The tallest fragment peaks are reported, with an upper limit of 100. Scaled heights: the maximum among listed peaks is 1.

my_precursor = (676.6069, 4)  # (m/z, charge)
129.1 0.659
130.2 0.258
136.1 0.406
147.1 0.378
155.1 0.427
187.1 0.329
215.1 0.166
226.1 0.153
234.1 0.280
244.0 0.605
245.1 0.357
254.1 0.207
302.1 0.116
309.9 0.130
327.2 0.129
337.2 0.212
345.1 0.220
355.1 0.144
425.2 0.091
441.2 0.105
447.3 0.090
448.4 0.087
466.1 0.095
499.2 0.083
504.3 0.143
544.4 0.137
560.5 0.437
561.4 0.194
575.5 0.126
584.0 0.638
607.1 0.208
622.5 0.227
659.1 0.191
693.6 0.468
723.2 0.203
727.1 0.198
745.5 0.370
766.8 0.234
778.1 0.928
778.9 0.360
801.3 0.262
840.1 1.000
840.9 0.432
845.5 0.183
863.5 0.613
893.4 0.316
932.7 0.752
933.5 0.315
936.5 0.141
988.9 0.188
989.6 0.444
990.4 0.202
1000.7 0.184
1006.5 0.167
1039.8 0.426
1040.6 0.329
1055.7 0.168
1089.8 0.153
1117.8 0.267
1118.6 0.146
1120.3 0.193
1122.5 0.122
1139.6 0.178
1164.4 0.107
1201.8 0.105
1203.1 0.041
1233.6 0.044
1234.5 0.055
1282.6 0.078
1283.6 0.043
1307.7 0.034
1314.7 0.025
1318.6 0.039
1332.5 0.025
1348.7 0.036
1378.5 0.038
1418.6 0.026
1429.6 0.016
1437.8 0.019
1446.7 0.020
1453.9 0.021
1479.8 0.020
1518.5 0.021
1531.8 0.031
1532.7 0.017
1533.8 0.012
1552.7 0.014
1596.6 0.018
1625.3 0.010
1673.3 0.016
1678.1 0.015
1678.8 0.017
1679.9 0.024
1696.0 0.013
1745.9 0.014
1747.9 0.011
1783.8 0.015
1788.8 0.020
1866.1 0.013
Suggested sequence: AGDEPGVTLGQPHLSRQDLATLNVSK
Conf.: near certain
PTMs: none
Molecular formula: C115H191N35O40
Calculated monoisotopic mass: 2702.3988 Da
Mass error: -0.1 ppm
Share of listed intensity explained: 48%
Backbone bonds with an ion: 14 of 25
Residues the ladder does not order: A1-G2, G6-V7, G10-Q11, L14-D18, L19-L22, N23-V24
Labelled peaks: 129.1 is b2 | 147.1 is y1 | 187.1 is b4++ | 226.1 is b3-H2O | 234.1 is y2 | 244.0 is b3 | 345.1 is a4 | 355.1 is b4-H2O | 447.3 is y4 | 499.2 is a6 | 560.5 is y15+++ or y5 | 693.6 is y19+++ | 723.2 is y13++ | 745.5 is y21+++ | 778.1 is y22+++ | 840.1 is y15++ | 845.5 is y8 | 863.5 is b17-H2O++ | 932.7 is y17++ | 988.9 is y18++ | 1039.8 is y19++ | 1117.8 is y21++ | 1120.3 is b22-H2O++ | 1122.5 is b12 | 1307.7 is y25-H2O++ | 1314.7 is y12-NH3 | 1678.8 is y15

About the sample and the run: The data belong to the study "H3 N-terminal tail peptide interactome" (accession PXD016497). organism=Xenopus laevis. Digestion enzyme: trypsin. Run on Orbitrap Fusion, fragmented with HCD. Expect fragment mass errors of up to 0.5 m/z.